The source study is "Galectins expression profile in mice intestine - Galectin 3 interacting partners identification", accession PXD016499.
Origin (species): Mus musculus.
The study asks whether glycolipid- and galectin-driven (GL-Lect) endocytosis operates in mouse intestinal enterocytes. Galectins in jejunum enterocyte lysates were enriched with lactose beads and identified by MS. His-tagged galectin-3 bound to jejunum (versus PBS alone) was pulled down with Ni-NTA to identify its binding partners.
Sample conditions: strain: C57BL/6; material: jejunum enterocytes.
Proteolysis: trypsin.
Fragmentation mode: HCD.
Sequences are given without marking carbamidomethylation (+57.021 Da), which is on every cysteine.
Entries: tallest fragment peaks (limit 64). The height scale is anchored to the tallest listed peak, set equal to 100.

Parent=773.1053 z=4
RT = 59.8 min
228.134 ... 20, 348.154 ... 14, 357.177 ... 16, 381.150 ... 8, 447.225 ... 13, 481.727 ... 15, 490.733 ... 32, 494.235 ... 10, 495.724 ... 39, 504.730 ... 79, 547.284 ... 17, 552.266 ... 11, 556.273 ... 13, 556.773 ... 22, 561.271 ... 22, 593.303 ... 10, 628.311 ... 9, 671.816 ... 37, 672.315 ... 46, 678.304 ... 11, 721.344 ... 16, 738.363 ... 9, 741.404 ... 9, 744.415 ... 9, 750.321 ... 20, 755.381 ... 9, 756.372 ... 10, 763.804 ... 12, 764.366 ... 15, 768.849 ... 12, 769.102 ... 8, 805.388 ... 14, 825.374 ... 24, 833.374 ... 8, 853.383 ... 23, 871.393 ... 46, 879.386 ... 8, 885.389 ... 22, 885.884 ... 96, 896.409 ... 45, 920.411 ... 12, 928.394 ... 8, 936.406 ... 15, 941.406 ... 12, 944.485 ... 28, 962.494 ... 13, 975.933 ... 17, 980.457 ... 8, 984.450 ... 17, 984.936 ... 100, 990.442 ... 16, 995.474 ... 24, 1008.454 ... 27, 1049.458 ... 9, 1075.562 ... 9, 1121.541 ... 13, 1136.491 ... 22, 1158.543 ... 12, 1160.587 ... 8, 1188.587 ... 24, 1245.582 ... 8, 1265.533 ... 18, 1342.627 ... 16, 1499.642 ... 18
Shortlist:
  EGGHIVYDHLPTPSSPHESEN(deam)EECVRI (confidence 0.99)
Modified residues: deamidation on N21
Chemical formula: C131H197N37O48S
Mass error: +2.9 ppm
Intensity explained: 53%
Backbone bonds with an ion: 15 of 26
Source protein: Arginase-2, mitochondrial (Arg2, O08691)
Residues: 328-354
Species: Mus musculus
Order not fixed by the main ion series: E1-H4, P13-S15, P16-H17, E22-I27
Fragment assignments:
228.134 ... 20 [?], 348.154 ... 14 [?], 357.177 ... 16 [?], 381.150 ... 8 [b(4)], 447.225 ... 13 [?], 481.727 ... 15 [?], 490.733 ... 32 [?], 494.235 ... 10 [b(5)], 495.724 ... 39 [b(9)-H2O(2+)], 504.730 ... 79 [b(9)(2+)], 547.284 ... 17 [?], 552.266 ... 11 [b(10)-H2O(2+)], 556.273 ... 13 [?], 556.773 ... 22 [?], 561.271 ... 22 [b(10)(2+)], 593.303 ... 10 [b(6)], 628.311 ... 9 [?], 671.816 ... 37 [?], 672.315 ... 46 [?], 678.304 ... 11 [?], 721.344 ... 16 [?], 738.363 ... 9 [b(7)-H2O], 741.404 ... 9 [?], 744.415 ... 9 [?], 750.321 ... 20 [y(12)(2+)], 755.381 ... 9 [?], 756.372 ... 10 [b(7)], 763.804 ... 12 [?], 764.366 ... 15 [?], 768.849 ... 12 [precursor-NH3(4+)], 769.102 ... 8 [precursor-NH3(4+) M+1], 805.388 ... 14 [y(6)], 825.374 ... 24 [?], 833.374 ... 8 [?], 853.383 ... 23 [b(8)-H2O], 871.393 ... 46 [b(8)], 879.386 ... 8 [?], 885.389 ... 22 [?], 885.884 ... 96 [y(15)(2+)], 896.409 ... 45 [?], 920.411 ... 12 [y(7)], 928.394 ... 8 [?], 936.406 ... 15 [y(16)(2+)], 941.406 ... 12 [?], 944.485 ... 28 [?], 962.494 ... 13 [?], 975.933 ... 17 [y(17)-H2O(2+)], 980.457 ... 8 [a(9)], 984.450 ... 17 [?], 984.936 ... 100 [y(17)(2+)], 990.442 ... 16 [b(9)-H2O], 995.474 ... 24 [?], 1008.454 ... 27 [b(9)], 1049.458 ... 9 [y(8)], 1075.562 ... 9 [?], 1121.541 ... 13 [b(10)], 1136.491 ... 22 [y(9)], 1158.543 ... 12 [?], 1160.587 ... 8 [?], 1188.587 ... 24 [?], 1245.582 ... 8 [?], 1265.533 ... 18 [y(10)], 1342.627 ... 16 [?], 1499.642 ... 18 [y(12)]